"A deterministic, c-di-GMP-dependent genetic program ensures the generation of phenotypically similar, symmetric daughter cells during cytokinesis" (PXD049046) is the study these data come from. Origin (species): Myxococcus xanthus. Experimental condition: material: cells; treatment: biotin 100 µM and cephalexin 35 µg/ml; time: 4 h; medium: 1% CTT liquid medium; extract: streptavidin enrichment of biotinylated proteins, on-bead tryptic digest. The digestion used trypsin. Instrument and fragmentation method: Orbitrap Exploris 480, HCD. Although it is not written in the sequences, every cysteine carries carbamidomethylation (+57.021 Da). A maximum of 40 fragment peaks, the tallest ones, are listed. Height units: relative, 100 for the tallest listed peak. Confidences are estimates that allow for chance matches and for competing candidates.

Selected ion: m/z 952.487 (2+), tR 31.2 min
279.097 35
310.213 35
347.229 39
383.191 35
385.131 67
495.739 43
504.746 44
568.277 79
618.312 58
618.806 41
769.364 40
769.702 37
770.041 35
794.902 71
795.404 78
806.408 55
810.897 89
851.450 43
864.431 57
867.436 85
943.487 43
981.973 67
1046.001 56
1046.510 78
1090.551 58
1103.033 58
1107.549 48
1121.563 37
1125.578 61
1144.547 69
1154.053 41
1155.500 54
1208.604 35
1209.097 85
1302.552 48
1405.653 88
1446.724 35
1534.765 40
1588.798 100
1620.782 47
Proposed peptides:
- VAVGMGAEVTIIDVNMER, probability 0.60
Measured neutral mass: 1902.959 Da
Annotated peaks: {"1090.551": "y9", "1446.724": "y13", "867.436": "y16++", "943.487": "precursor-H2O++"}